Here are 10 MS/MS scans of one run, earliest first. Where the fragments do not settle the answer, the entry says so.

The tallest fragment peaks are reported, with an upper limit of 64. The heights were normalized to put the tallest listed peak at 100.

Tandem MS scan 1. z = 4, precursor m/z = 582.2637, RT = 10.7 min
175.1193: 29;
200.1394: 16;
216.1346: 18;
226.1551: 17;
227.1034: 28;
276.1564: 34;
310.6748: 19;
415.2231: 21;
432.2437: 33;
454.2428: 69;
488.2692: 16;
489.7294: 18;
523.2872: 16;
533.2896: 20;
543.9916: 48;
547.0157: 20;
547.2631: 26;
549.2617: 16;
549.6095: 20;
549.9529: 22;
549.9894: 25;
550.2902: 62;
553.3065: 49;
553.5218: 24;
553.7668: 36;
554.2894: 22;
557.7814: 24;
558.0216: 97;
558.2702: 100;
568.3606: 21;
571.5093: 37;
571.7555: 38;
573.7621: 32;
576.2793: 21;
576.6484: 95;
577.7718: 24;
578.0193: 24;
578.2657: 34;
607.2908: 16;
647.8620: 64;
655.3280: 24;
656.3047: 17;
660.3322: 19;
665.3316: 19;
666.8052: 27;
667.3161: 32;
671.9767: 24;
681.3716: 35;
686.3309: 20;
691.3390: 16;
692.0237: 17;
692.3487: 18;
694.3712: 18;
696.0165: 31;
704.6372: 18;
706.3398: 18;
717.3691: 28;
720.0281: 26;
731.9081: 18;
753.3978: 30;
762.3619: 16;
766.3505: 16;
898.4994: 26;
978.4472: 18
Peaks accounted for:
276.16,y2
762.36,y6
978.45,y8
489.73,y8++
454.24,b4
553.31,b5
681.37,b6
666.81,y12-H3PO4++
Top candidate: RPEAVQNTS[Phospho]VDASEDQKDEK (0.70) or RPEAVQNT[Phospho]SVDASEDQKDEK (0.20)

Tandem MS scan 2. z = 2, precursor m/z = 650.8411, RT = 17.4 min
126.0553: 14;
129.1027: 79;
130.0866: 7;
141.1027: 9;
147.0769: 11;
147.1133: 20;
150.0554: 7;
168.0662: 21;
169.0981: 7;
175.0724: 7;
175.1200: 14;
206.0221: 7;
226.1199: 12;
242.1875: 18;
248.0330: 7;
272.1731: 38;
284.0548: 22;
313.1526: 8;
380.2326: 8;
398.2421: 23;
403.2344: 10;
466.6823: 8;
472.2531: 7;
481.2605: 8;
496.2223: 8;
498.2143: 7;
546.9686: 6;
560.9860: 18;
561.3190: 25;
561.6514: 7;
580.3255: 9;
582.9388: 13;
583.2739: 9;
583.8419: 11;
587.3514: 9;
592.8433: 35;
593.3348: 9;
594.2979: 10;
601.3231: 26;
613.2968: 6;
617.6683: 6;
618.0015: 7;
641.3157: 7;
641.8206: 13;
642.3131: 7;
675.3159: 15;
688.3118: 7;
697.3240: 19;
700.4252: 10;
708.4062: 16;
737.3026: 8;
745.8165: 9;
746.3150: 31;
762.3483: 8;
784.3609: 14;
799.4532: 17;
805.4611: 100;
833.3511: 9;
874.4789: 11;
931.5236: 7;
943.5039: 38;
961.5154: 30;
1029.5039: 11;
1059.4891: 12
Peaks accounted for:
175.12,y1
272.17,y2
708.41,y6
805.46,y7
403.23,y7++
1059.49,y9
594.30,y10++
242.19,b2
496.22,b4
1029.50,b9
874.48,y8-H3PO4
961.52,y9-H3PO4
481.26,y9-H3PO4++
398.24,b4-H3PO4
931.52,b9-H3PO4
Top candidate: LKSS[Phospho]PPPLEPR (0.95)
Modified residues: phosphorylation on S4; Explained intensity: 32%; Backbone bonds with an ion: 6 of 10

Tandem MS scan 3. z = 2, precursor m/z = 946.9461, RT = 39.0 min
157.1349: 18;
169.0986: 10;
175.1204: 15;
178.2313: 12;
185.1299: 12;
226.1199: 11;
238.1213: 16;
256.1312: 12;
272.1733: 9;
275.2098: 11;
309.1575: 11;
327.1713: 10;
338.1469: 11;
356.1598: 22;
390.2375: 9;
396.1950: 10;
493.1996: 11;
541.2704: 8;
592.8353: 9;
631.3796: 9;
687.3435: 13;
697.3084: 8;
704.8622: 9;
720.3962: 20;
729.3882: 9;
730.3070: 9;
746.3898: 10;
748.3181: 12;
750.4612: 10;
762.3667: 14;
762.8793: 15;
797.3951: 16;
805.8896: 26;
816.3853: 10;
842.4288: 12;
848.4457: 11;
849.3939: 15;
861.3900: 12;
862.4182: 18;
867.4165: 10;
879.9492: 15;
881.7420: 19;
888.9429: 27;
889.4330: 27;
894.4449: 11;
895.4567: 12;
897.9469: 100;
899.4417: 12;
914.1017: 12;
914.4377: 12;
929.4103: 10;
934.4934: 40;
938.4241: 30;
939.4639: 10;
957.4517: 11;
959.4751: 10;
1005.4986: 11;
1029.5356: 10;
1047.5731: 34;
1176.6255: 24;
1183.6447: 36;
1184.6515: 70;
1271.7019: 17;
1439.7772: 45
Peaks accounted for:
275.21,y2
390.24,y3
631.38,y5
934.49,y8
1047.57,y9
1176.63,y10
185.13,b2
729.39,y6-NH3
704.86,y12-H3PO4++
762.37,y13-H3PO4++
805.89,y14-H3PO4++
862.42,y15-H3PO4++
748.32,b7-H3PO4
157.13,a2
897.95,precursor-H3PO4++
938.42,precursor-NH3++
Top candidate: ALSDS[Phospho]YELSTDLQDKK (0.85)
Modified residues: phosphorylation on S5; Explained intensity: 34%; Backbone bonds with an ion: 7 of 15

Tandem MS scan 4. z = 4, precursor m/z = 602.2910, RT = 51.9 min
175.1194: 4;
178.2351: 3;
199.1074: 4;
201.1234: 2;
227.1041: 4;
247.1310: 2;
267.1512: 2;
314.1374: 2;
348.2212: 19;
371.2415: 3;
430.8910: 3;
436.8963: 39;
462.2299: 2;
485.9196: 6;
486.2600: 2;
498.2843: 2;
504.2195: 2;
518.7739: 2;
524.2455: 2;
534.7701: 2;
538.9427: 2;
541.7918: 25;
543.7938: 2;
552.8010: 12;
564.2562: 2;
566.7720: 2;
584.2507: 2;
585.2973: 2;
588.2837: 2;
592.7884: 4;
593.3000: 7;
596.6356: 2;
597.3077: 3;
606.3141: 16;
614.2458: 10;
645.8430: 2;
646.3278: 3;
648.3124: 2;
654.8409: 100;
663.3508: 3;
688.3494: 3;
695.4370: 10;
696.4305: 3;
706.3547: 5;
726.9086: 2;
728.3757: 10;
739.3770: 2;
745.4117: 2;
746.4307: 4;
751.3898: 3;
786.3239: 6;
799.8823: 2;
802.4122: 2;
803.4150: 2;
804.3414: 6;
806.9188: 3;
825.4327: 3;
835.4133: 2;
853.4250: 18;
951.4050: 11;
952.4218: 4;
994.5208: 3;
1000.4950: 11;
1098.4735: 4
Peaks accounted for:
175.12,y1
371.24,y3
695.44,y6
348.22,y6++
541.79,y10++
606.31,y11++
654.84,y12++
436.90,y12+++
728.38,y13++
485.92,y13+++
524.25,b5
804.34,b7
951.41,b8
1098.47,b9
597.31,y11-H2O++
646.33,y12-NH3++
706.35,b7-H3PO4
786.32,b7-H2O
853.43,b8-H3PO4
1000.50,b9-H3PO4
199.11,internal PE-CO
201.12,internal LS
227.10,internal PE
314.14,internal PES
614.25,internal PESGQD
Top candidate: ALSHDS[Phospho]IFFPESGQDPARPVR (0.55) or ALS[Phospho]HDSIFFPESGQDPARPVR (0.35)

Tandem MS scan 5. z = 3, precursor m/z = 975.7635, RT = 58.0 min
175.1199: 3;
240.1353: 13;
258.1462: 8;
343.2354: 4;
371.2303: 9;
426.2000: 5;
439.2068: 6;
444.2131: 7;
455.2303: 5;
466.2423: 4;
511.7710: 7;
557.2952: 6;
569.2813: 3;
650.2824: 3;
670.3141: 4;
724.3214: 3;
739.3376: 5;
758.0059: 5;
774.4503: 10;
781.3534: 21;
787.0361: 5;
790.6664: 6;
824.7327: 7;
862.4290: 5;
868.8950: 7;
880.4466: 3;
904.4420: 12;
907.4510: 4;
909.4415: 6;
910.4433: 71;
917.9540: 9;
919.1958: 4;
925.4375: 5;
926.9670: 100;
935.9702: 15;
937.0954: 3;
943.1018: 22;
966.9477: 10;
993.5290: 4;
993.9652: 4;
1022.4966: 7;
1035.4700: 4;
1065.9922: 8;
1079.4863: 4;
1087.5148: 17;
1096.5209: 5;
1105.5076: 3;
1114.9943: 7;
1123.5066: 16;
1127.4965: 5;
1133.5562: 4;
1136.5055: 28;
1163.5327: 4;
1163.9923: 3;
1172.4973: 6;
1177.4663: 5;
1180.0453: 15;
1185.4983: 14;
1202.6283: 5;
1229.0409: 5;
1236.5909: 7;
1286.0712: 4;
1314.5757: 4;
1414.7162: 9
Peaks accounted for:
175.12,y1
466.24,y4
724.32,y6
781.35,y7
909.44,y8
455.23,y8++
511.77,y9++
569.28,y10++
670.31,y12++
258.15,b3
371.23,b4
880.45,b9
993.53,b10
1114.99,y21-H3PO4++
1172.50,y22-H3PO4++
1229.04,y23-H3PO4++
240.14,b3-H2O
862.43,b9-H2O
343.24,a4
943.10,precursor-H3PO4+++
444.21,internal KGEE
Top candidate: GSIILDSGHLSTAS[Phospho]S[Phospho]SDDLKGEEGSFR (0.20) or GSIILDSGHLS[Phospho]TASS[Phospho]SDDLKGEEGSFR (0.15) or GSIILDSGHLS[Phospho]TAS[Phospho]SSDDLKGEEGSFR (0.15) or GSIILDSGHLST[Phospho]ASS[Phospho]SDDLKGEEGSFR (0.10)

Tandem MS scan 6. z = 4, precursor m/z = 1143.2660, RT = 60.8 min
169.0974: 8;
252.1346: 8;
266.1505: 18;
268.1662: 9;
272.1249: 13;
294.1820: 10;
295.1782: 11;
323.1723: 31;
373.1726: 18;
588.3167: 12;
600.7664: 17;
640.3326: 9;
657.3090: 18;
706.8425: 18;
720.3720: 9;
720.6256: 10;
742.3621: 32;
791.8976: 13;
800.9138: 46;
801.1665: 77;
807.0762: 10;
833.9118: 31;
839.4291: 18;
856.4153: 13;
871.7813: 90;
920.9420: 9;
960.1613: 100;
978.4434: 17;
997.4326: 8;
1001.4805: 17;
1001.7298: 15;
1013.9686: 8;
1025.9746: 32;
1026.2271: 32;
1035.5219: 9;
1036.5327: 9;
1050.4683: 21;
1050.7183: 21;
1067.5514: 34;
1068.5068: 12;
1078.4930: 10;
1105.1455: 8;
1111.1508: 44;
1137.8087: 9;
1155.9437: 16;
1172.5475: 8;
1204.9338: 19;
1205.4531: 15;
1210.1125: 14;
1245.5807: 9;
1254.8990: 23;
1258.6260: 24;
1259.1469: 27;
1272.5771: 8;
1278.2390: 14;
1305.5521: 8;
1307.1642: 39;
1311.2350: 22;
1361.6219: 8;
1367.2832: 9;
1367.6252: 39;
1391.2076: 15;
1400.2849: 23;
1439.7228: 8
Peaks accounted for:
294.18,y2
833.91,y14++
272.12,b3
373.17,b4
640.33,b7
Top candidate: AAETPAVASC[Carbamidomethyl]WSGPQVS[Phospho]PEHKELSHS[Phospho]PPRENSFESSLEFK (0.20) or AAETPAVAS[Phospho]C[Carbamidomethyl]WSGPQVSPEHKELSHS[Phospho]PPRENSFESSLEFK (0.05) or AAETPAVAS[Phospho]C[Carbamidomethyl]WSGPQVS[Phospho]PEHKELSHSPPRENSFESSLEFK (0.05) or AAETPAVASC[Carbamidomethyl]WSGPQVS[Phospho]PEHKELS[Phospho]HSPPRENSFESSLEFK (0.05)

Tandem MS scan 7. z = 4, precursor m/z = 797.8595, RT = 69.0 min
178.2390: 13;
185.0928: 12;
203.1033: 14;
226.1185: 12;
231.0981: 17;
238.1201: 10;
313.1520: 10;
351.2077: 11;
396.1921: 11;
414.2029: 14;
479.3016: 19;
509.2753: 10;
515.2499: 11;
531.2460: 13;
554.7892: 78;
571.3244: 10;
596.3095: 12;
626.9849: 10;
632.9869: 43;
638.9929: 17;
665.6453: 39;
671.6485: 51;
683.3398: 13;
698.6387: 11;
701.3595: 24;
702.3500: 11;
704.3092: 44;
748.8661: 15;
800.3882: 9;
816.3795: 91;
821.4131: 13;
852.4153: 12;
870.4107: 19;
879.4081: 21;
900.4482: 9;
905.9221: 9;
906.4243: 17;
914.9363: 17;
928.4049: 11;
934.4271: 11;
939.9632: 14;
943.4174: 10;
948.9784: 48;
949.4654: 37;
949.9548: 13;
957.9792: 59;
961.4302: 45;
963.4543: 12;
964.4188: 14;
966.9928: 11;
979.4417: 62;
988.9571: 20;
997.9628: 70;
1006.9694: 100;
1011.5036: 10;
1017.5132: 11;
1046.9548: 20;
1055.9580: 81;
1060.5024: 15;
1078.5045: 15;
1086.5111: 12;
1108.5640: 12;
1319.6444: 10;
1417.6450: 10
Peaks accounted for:
351.21,y3
479.30,y4
852.42,y7
1417.65,y12
928.40,y16++
1055.96,y19++
704.31,y19+++
231.10,b2
531.25,b5
701.36,b7
816.38,b8
979.44,b9
1078.50,b10
1319.64,y12-H3PO4
800.39,y14-H3PO4++
879.41,y16-H3PO4++
914.94,y17-H3PO4++
1006.97,y19-H3PO4++
1046.95,y19-H2O++
683.34,b7-H2O
961.43,b9-H2O
1060.50,b10-H2O
203.10,a2
185.09,internal PS
313.15,internal PSAG
414.20,internal QGLD
Top candidate: TEATQGLDYVPSAGTIS[Phospho]PTS[Phospho]SLEEDKGFK (0.30) or TEATQGLDYVPSAGTIS[Phospho]PTSS[Phospho]LEEDKGFK (0.25) or TEATQGLDYVPSAGTIS[Phospho]PT[Phospho]SSLEEDKGFK (0.15) or TEATQGLDYVPSAGT[Phospho]IS[Phospho]PTSSLEEDKGFK (0.05)

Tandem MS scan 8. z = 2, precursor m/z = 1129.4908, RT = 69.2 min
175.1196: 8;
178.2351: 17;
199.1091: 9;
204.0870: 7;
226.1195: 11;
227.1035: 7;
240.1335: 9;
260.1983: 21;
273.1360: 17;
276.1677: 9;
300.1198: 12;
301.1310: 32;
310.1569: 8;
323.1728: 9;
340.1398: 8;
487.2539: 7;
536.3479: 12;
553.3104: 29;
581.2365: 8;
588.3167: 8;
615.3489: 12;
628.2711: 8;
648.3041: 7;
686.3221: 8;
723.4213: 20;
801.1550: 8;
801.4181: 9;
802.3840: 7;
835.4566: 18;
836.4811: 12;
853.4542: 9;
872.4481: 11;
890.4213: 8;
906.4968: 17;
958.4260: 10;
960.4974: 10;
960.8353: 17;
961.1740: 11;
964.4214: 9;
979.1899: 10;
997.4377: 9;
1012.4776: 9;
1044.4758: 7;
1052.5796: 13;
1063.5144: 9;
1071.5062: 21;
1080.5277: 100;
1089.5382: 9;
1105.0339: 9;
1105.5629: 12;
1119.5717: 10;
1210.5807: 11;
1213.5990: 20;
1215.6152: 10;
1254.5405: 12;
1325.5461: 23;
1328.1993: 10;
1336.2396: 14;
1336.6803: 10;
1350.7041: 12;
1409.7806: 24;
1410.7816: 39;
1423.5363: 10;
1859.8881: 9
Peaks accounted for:
260.20,y2
536.35,y4
835.46,y7
906.50,y8
301.13,b2
1423.54,b12
1859.89,y17-H3PO4
1325.55,b12-H3PO4
273.14,a2
Top candidate: HYT[Phospho]VGSYDSFDAPSDYIIK (0.35) or HYTVGS[Phospho]YDSFDAPSDYIIK (0.25) or HYTVGSYDS[Phospho]FDAPSDYIIK (0.25)

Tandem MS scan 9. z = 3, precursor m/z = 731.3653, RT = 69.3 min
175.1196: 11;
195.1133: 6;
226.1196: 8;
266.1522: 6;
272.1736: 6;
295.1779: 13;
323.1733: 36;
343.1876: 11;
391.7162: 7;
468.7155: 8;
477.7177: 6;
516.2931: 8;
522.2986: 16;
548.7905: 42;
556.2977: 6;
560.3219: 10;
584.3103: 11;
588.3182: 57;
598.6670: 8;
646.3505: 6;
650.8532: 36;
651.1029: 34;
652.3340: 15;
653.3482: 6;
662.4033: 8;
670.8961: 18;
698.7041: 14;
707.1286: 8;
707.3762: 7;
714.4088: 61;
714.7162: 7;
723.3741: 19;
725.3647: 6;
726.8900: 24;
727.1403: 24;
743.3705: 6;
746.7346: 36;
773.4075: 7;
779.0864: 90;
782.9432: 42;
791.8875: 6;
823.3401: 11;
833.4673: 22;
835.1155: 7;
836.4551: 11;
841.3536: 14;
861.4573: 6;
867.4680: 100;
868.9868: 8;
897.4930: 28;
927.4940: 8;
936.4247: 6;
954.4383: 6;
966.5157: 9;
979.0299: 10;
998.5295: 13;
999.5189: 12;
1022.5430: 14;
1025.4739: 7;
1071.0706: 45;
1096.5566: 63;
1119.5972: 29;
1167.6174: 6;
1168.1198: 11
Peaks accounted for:
175.12,y1
272.17,y2
652.33,y5
723.37,y6
836.46,y7
999.52,y8
1096.56,y9
548.79,y9++
1167.62,y10
584.31,y10++
726.89,y13++
841.35,b7
954.44,b8
477.72,b8++
1025.47,b9
743.37,b7-H3PO4
823.34,b7-H2O
936.42,b8-H2O
468.72,b8-H2O++
927.49,b9-H3PO4
998.53,b10-H3PO4
698.70,precursor-H3PO4+++
725.36,precursor-H2O+++
Top candidate: RTS[Phospho]SLDTLAAPYLAGHWPR (0.40) or RTSS[Phospho]LDTLAAPYLAGHWPR (0.40) or RT[Phospho]SSLDTLAAPYLAGHWPR (0.20)

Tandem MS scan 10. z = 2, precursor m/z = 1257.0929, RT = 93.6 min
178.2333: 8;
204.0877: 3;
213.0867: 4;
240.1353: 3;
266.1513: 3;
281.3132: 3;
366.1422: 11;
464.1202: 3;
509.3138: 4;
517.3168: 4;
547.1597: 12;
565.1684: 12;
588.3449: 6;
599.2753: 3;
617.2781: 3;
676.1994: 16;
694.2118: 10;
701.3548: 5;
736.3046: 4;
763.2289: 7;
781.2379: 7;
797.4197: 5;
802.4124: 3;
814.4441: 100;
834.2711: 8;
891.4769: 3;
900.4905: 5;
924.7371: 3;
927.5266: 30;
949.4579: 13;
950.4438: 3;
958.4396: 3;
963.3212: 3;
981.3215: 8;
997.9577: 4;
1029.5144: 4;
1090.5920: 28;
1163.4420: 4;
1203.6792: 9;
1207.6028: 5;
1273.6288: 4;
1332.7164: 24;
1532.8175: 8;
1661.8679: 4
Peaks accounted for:
517.32,y4
588.34,y5
814.44,y7
927.53,y8
1090.59,y9
1203.68,y10
1332.72,y11
1532.82,y13
1661.87,y14
464.12,b4
565.17,b5
694.21,b6
781.24,b7
981.32,b9
797.42,y7-NH3
366.14,b4-H3PO4
547.16,b5-H2O
676.20,b6-H2O
763.23,b7-H2O
834.27,b8-H2O
963.32,b9-H2O
1163.44,b11-H2O
Top candidate: [Gln->pyro-Glu]-QNS[Phospho]ATESAESIEIYIPEAQTRL (0.90)
Modified residues: cyclisation to pyroglutamate on the N-terminus and phosphorylation on S3; Explained intensity: 78%; Backbone bonds with an ion: 13 of 21

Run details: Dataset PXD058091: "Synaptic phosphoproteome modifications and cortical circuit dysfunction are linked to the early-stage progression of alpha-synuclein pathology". Material from Mus musculus was analysed. Sample conditions: strain: C57; material: sensorimotor cortex homogenate; treatment: alpha-synuclein preformed fibrils; time: 3 months post-injection; extract: phosphopeptide enrichment (PolyMAC). Proteolytic enzyme: trypsin. The instrument was Orbitrap Fusion Lumos, and the fragmentation method was HCD.